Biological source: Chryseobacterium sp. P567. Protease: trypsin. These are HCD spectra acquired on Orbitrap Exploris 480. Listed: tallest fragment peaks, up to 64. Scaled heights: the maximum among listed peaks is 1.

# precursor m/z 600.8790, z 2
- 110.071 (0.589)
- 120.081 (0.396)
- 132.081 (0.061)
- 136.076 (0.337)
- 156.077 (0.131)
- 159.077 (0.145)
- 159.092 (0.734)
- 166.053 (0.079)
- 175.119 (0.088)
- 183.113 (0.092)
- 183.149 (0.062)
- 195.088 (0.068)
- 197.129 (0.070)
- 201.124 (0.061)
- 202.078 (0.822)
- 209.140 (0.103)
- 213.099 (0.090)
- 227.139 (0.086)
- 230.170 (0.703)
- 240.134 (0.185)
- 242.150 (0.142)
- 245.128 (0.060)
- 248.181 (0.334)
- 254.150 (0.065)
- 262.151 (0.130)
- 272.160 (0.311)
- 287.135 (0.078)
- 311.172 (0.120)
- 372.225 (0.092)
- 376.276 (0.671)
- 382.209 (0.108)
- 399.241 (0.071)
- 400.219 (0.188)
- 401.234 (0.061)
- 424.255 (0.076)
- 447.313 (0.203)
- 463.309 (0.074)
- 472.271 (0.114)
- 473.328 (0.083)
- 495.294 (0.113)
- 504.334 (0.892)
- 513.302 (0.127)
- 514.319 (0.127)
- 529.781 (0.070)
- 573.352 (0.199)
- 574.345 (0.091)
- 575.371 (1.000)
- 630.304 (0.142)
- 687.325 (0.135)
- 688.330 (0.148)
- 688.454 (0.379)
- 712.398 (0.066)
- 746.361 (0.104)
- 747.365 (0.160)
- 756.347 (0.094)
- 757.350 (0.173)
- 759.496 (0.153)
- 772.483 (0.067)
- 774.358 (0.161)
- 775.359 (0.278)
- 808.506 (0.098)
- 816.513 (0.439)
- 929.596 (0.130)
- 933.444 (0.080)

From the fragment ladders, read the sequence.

A precursor at m/z 600.8790 with charge 2+ means a neutral mass of 1199.743 Da.

y series, reading in from the C-terminus, initial value water plus a proton (19.018):
y1 376.276: +357.258 = K(+229.16)
y2 447.313: +71.037 = A
y3 504.334: +57.021 = G
y4 575.371: +71.037 = A
y5 688.454: +113.083 = L/I
y6 759.496: +71.042 = A
y7 816.513: +57.017 = G
y8 929.596: +113.083 = L/I
From the last y ion to the intact peptide (MH+): 271.15 = an unassigned stretch

b series read N-terminus first; origin at a proton (1.007):
b2 159.077: +158.070 = perhaps A + S, or G + T (order unknown)
b3 272.160: +113.083 = L/I
b? 513.302: +241.142 = perhaps L/I + Q (order unknown)

What the steps support is <158.070>LLGALAGAK(+229.16); they leave the rest open. L = Leu or Ile.

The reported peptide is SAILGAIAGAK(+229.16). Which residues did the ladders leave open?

- SA: calculated 158.069, observed 158.070
Total: 1199.744 Da calculated, 1199.743 Da from the precursor.

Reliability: confident, 99%
Labelled peaks:
  376.276 y1
  447.313 y2
  504.334 y3
  575.371 y4
  688.454 y5
  759.496 y6
  816.513 y7
  929.596 y8
  159.077 b2
  272.160 b3
  513.302 b6
  254.150 b3-H2O
  424.255 b5-H2O
  495.294 b6-H2O
  242.150 internal-LGA
  230.170 tag ion